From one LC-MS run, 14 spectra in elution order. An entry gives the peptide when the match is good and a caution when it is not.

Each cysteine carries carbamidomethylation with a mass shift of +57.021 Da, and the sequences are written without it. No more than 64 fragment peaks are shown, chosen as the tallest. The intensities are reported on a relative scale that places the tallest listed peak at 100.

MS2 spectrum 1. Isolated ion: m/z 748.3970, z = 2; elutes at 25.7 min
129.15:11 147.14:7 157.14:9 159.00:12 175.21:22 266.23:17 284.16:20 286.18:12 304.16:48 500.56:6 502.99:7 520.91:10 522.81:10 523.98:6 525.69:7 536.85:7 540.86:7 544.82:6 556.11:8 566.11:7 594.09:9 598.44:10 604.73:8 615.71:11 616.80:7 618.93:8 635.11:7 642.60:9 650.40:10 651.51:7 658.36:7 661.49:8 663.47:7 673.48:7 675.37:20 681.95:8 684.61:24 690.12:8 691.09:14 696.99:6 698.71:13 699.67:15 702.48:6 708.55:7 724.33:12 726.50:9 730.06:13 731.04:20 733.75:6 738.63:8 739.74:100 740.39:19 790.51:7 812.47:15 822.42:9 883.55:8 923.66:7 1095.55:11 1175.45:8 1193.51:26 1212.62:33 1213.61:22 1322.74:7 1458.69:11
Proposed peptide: AIRDGAIDATIDHK
Confidence: very likely
Mods: none | Monoisotopic mass: 1494.7791 Da | Neutral mass: 1494.779 Da
Annotation:
ion	m/z
y(1)	147.14
y(2)	284.16
y(6)	684.61
y(10)(2+)	520.91
b(8)	812.47
b(9)	883.55
b(12)	1212.62
b(13)(2+)	675.37
y(1)-18	129.15
y(2)-18	266.23
a(2)	157.14
precursor-18(2+)	739.74
b(12)+i	1213.61

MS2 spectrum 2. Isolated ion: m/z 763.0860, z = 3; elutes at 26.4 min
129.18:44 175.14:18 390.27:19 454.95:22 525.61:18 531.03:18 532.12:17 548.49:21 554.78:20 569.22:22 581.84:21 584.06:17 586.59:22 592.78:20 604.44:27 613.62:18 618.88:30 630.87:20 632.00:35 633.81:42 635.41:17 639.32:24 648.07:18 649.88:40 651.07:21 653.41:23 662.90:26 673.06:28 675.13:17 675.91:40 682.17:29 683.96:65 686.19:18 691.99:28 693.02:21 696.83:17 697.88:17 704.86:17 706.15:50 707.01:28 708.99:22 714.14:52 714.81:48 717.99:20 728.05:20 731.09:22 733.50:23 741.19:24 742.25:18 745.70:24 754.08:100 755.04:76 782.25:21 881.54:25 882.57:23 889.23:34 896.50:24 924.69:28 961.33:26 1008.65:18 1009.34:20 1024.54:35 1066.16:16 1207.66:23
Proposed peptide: GVDPAASQAVLAPTKPGKGPPSNK
Confidence: very likely
Mods: none | Monoisotopic mass: 2286.2332 Da | Neutral mass: 2286.236 Da
Annotation:
ion	m/z
y(9)	881.54
y(12)	1207.66
y(12)(2+)	604.44
y(14)(2+)	696.83
y(18)(2+)	889.23
y(19)(2+)	924.69
y(21)(2+)	1008.65
y(21)(3+)	673.06
y(22)(2+)	1066.16
b(10)	896.50
b(23)(3+)	714.81
a(2) or y(1)-18	129.18
b(14)-18(2+) or y(13)-18(2+)	630.87

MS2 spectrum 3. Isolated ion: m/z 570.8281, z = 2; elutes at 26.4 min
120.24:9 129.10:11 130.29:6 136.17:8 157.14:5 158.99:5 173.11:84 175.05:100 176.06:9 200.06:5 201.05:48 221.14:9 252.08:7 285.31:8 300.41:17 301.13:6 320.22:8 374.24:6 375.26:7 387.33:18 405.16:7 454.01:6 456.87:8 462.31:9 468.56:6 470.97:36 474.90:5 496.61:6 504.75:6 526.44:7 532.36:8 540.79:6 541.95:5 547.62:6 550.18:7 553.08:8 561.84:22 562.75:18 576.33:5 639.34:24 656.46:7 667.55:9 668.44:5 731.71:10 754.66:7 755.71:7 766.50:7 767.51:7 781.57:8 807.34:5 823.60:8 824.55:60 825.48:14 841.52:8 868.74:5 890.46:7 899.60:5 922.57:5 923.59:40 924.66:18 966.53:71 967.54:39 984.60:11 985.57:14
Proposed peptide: SIVGQIRPDR
Confidence: near certain
Mods: none | Monoisotopic mass: 1139.6411 Da | Neutral mass: 1139.642 Da
Annotation:
ion	m/z
y(1)	175.05
y(3)	387.33
y(5)	656.46
y(7)	841.52
y(8)(2+)	470.97
b(2)	201.05
b(3)	300.41
b(9)	966.53
y(1)-18	157.14
y(5)-17	639.34
y(6)-18	766.50
y(8)-18	922.57
a(2)	173.11
a(8) or y(7)-18	823.60
precursor-18(2+)	561.84
b(9)+i	967.54

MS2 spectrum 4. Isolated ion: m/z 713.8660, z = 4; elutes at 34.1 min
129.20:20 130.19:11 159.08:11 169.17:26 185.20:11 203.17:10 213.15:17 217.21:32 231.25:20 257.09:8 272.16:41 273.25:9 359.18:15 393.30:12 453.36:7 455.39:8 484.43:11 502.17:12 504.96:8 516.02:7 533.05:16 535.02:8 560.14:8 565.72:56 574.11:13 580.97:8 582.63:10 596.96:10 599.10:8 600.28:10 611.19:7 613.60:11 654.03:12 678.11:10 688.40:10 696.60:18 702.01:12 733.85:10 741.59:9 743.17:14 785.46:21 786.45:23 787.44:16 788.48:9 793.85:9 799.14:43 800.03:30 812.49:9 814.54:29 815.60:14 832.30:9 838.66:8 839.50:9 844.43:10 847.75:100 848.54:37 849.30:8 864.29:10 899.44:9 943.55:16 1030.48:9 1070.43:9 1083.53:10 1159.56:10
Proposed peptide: LMNVKEEWEPPQARPYVPGENLQK
Confidence: very likely
Mods: none | Monoisotopic mass: 2851.4327 Da | Neutral mass: 2851.435 Da
Annotation:
ion	m/z
y(4)	502.17
y(6)	688.40
y(7)	785.46
y(7)(2+)	393.30
y(14)(2+)	799.14
y(15)(2+)	847.75
y(15)(3+)	565.72
y(21)(3+)	832.30
b(3)	359.18
b(7)	844.43
b(8)	1030.48
b(8)(2+)	516.02
b(9)	1159.56
b(18)(2+)	1083.53
y(15)-18(2+)	838.66
a(2)	217.21
immonium W	159.08

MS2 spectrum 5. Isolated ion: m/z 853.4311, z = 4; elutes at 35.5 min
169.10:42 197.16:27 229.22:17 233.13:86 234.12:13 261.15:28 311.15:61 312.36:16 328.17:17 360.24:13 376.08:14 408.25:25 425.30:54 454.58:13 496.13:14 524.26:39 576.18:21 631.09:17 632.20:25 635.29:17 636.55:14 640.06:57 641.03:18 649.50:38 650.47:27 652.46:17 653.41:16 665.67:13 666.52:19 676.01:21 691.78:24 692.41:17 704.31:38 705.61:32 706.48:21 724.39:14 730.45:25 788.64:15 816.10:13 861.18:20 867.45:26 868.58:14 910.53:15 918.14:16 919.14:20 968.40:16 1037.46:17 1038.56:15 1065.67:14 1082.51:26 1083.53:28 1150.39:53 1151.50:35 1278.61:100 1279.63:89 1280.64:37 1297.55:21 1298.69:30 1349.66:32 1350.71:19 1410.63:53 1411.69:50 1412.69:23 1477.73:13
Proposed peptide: FIDEGTVVHGNQIPVNNVQAPVNTYQDTAAAK
Confidence: very likely
Mods: none | Monoisotopic mass: 3409.6902 Da | Neutral mass: 3409.695 Da
Annotation:
ion	m/z
y(4)	360.24
y(6)	576.18
y(7)	704.31
y(8)	867.45
y(9)	968.40
y(10)	1082.51
y(12)	1278.61
y(12)(2+)	640.06
y(13)	1349.66
y(14)	1477.73
b(2)	261.15
b(3)	376.08
b(12)	1297.55
b(12)(2+)	649.50
b(13)	1410.63
b(16)(2+)	861.18
b(17)(2+)	918.14
b(10)-18	1037.46
a(2)	233.13
a(6)	635.29
y(8)+i	868.58
y(12)+i	1279.63
y(13)+i	1350.71
b(13)+i	1411.69

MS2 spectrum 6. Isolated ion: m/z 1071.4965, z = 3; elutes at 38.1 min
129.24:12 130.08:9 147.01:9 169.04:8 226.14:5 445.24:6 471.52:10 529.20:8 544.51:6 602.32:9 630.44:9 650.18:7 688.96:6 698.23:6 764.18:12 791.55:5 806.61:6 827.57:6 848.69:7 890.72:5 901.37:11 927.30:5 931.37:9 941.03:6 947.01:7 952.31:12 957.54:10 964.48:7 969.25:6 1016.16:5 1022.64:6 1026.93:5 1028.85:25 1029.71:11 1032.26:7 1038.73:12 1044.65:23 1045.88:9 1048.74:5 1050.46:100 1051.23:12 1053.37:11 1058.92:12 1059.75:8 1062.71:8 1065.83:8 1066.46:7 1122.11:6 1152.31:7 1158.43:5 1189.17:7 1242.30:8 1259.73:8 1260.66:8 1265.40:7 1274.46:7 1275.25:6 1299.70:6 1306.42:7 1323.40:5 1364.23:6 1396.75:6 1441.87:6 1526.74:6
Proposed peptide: (+42.01)-SNDKDSM(+15.99)NM(+15.99)SDLSTALNEEDRAGLVNALK
Confidence: near certain
Mods: acetylation on the N-terminus, oxidation on M7 and oxidation on M9 | Monoisotopic mass: 3211.4609 Da | Neutral mass: 3211.468 Da
Annotation:
ion	m/z
y(1)	147.01
y(4)	445.24
y(5)	544.51
y(9)(2+)	471.52
y(17)(2+)	901.37
y(18)(2+)	957.54
y(20)(2+)	1058.92
y(22)(2+)	1189.17
y(24)(2+)	1306.42
y(26)(3+)	952.31
y(28)(3+)	1028.85
b(5)	602.32
b(11)(2+)	650.18
b(26)(2+)	1441.87
y(1)-18	129.24
y(10)-18	1038.73
y(20)-17(2+)	1050.46
b(2)-18	226.14
b(17)-18(2+)	941.03
precursor-18(3+)	1065.83

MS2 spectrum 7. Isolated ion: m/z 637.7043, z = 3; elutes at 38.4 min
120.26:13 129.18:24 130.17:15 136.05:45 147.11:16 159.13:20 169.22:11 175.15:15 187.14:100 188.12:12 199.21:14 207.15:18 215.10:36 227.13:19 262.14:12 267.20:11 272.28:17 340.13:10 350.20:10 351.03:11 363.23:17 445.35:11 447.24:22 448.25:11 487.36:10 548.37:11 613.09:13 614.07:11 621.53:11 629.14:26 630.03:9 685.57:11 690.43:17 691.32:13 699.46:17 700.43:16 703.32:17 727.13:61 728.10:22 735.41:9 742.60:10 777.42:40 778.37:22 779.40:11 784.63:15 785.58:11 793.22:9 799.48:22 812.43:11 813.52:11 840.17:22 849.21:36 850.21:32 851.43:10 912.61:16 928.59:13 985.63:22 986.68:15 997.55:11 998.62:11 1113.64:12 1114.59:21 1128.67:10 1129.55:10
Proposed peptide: TIEDPEIKGWLALGIKK
Confidence: near certain
Mods: none | Monoisotopic mass: 1910.0877 Da | Neutral mass: 1910.091 Da
Annotation:
ion	m/z
y(1)	147.11
y(4)	445.35
y(7)	742.60
y(8)	928.59
y(9)	985.63
y(10)	1113.64
y(13)(2+)	727.13
y(14)(2+)	784.63
y(15)(2+)	849.21
b(2)	215.10
a(2)	187.14
immonium W	159.13
y(9)+i	986.68

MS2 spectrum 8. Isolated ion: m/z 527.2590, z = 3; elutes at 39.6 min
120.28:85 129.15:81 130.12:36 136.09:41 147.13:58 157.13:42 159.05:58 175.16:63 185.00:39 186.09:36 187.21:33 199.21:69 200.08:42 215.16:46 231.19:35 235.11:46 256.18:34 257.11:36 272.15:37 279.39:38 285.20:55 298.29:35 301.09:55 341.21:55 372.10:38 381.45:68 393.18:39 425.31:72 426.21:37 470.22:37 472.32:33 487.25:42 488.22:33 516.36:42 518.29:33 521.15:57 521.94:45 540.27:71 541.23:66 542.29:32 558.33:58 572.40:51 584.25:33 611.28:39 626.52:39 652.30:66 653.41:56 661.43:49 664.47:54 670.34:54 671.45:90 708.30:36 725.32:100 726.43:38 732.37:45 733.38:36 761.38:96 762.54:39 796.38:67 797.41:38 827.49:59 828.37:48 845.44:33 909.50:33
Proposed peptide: WTAQALLANADMM(+15.99)K
Confidence: toss-up
Also possible: WTAQALLANADM(+15.99)MK (toss-up)
The doubt is over which residue is modified.
Neutral mass: 1578.755 Da
Annotation (best match):
ion	m/z
y(1)	147.13
y(3)	425.31
y(4)	540.27
y(5)	611.28
y(6)	725.32
y(7)	796.38
y(8)	909.50
b(4)	487.25
b(5)	558.33
b(6)	671.45
y(1)-18	129.15
immonium W	159.05
y(6)+i	726.43
y(7)+i	797.41

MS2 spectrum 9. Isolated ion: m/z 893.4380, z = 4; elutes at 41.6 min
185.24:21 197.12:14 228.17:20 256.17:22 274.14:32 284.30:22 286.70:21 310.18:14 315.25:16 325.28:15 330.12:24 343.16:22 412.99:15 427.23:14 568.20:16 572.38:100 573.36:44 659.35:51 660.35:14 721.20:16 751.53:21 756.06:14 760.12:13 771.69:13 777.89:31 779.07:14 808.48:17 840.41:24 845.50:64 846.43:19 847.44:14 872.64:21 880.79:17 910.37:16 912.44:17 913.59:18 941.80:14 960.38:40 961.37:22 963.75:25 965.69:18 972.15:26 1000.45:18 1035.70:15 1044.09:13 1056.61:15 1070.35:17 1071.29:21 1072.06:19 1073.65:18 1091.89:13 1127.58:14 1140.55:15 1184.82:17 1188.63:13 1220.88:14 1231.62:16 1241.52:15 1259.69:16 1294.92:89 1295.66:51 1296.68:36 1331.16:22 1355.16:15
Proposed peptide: DGTSPVLNQAPLVNFSGHKDEGYAIDWSPATAGR
Confidence: very likely
Mods: none | Monoisotopic mass: 3569.7175 Da | Neutral mass: 3569.723 Da
Annotation:
ion	m/z
y(6)	572.38
y(6)(2+)	286.70
y(7)	659.35
y(8)	845.50
y(9)	960.38
y(10)	1073.65
y(24)(2+)	1294.92
b(3)	274.14
b(9)	912.44
b(3)-18	256.17
b(4)-18	343.16
b(17)-18(2+)	840.41
b(30)(3+) or y(10)-17	1056.61
y(6)+i	573.36
y(7)+i	660.35
y(8)+i	846.43
y(9)+i	961.37

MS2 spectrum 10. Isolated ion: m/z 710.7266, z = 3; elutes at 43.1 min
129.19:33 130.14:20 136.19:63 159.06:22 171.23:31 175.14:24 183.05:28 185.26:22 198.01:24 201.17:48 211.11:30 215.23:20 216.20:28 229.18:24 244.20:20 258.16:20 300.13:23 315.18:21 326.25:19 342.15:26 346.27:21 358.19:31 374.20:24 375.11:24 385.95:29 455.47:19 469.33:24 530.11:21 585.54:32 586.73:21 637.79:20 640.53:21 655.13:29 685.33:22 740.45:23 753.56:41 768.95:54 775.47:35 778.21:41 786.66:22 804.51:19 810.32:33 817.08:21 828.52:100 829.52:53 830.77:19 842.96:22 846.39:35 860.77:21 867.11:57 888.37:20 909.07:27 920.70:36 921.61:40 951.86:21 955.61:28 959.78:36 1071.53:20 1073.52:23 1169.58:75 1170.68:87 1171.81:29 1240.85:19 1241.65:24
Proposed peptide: EVYALTGGVAPLMPSIDLKR
Confidence: very likely
Mods: none | Monoisotopic mass: 2129.1555 Da | Neutral mass: 2129.158 Da
Annotation:
ion	m/z
y(1)	175.14
y(7)	828.52
y(8)	959.78
y(10)	1169.58
y(10)(2+)	585.54
y(11)	1240.85
y(15)(2+)	778.21
y(18)(2+)	951.86
b(2)	229.18
b(11)(2+)	530.11
b(2)-18	211.11
b(3)-18	374.20
a(2)	201.17
immonium Y	136.19
y(7)+i	829.52

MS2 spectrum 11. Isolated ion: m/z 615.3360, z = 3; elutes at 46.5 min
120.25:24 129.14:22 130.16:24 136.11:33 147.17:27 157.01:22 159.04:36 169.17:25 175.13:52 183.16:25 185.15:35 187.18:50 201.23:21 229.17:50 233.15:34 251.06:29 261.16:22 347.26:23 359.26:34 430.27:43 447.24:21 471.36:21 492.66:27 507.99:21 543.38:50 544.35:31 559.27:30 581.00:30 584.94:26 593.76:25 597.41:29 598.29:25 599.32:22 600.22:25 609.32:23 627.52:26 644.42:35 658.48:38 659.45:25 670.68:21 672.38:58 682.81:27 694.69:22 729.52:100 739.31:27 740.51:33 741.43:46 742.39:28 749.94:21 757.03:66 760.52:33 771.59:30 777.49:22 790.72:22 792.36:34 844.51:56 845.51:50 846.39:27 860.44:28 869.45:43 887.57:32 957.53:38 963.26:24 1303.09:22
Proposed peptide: VPFTNLSQIDADLALAR
Confidence: near certain
Mods: none | Monoisotopic mass: 1842.9840 Da | Neutral mass: 1842.986 Da
Annotation:
ion	m/z
y(1)	175.13
y(3)	359.26
y(4)	430.27
y(5)	543.38
y(6)	658.48
y(7)	729.52
y(8)	844.51
y(9)	957.53
b(5)	559.27
b(6)	672.38
b(8)	887.57
b(11)(2+)	593.76
y(2)-17	229.17
b(7)-18	741.43
b(11)-18(2+)	584.94
a(2)	169.17
precursor-18(3+)	609.32
immonium F	120.25

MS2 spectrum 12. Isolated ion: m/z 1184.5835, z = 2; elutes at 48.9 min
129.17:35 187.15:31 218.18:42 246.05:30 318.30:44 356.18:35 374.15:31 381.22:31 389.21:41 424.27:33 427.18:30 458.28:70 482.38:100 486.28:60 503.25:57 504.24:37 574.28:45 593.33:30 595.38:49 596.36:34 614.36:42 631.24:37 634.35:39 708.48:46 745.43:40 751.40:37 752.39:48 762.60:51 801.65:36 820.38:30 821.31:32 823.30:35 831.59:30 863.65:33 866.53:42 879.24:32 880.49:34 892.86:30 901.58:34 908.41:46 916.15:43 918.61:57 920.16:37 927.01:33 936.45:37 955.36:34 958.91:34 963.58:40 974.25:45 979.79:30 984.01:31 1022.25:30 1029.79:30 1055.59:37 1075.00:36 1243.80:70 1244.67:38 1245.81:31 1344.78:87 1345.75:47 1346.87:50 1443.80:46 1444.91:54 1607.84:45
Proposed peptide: MADANMQYVTSTSFLLLTYAK
Confidence: near certain
Mods: none | Monoisotopic mass: 2367.1491 Da | Neutral mass: 2367.152 Da
Annotation:
ion	m/z
y(2)	218.18
y(3)	381.22
y(4)	482.38
y(5)	595.38
y(6)	708.48
y(9)	1055.59
y(11)	1243.80
y(12)	1344.78
y(13)	1443.80
b(3)	318.30
b(4)	389.21
b(5)	503.25
b(6)	634.35
y(1)-18	129.17
b(8)-17	908.41
y(11)+i	1244.67
y(12)+i	1345.75

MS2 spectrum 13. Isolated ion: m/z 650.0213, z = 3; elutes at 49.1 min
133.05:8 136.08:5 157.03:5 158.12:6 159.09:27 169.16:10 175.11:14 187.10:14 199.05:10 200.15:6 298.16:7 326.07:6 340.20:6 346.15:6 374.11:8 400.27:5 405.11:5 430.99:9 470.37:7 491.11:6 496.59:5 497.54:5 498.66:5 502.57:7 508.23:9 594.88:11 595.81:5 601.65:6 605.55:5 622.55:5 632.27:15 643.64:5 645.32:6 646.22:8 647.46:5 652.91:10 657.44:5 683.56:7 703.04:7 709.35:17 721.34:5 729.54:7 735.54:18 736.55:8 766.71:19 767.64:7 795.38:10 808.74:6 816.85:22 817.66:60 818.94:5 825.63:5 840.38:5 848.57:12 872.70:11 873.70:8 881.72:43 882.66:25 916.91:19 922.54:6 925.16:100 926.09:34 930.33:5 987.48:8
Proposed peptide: VSETDIDRALLNLFSVR
Confidence: toss-up
Also possible: VSETDIDRALINLFSVR (toss-up)
Mass alone cannot separate the I and L versions.
Neutral mass: 1947.042 Da
Annotation (best match):
ion	m/z
y(1)	175.11
y(4)	508.23
y(6)	735.54
y(7)	848.57
y(10)(2+)	594.88
y(12)(2+)	709.35
y(13)(2+)	766.71
y(14)(2+)	816.85
y(15)(2+)	881.72
y(16)(2+)	925.16
b(2)	187.10
b(6)	645.32
b(9)	987.48
y(1)-17	158.12
y(15)-18(2+)	872.70
b(2)-18	169.16
b(3)-18	298.16
a(2)	159.09
y(6)+i	736.55

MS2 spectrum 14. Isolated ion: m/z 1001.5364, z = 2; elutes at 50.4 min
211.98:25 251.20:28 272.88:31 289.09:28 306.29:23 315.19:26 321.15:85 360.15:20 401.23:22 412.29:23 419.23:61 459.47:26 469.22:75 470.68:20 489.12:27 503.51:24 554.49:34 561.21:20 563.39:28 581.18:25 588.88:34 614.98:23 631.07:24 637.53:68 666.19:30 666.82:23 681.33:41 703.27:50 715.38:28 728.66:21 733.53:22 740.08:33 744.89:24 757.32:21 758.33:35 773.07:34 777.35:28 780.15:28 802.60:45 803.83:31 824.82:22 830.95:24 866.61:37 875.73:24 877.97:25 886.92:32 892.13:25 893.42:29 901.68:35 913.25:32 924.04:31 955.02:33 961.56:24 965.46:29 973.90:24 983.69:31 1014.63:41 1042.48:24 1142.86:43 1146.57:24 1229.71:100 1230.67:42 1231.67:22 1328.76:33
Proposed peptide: MLDANEVSQLVSLVTNLR
Confidence: near certain
Mods: none | Monoisotopic mass: 2001.0565 Da | Neutral mass: 2001.058 Da
Annotation:
ion	m/z
y(4)	503.51
y(6)	715.38
y(7)	802.60
y(8)	901.68
y(9)	1014.63
y(10)	1142.86
y(11)	1229.71
y(12)	1328.76
b(3)	360.15
y(11)+i	1230.67

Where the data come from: Sample source (organism): Arabidopsis thaliana. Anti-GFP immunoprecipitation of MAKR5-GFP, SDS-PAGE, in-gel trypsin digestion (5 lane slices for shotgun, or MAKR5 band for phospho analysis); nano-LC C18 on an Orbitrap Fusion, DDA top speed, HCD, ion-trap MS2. Recorded for this sample: treatment: mock; material: seedlings; time: 2 h treatment; extract: anti-GFP immunoprecipitate, MAKR5 gel band 60-100 kDa. The peptides come from proteins digested with trypsin. The experiment used Orbitrap Fusion as its mass spectrometer. Expect fragment mass errors of up to 0.5 m/z.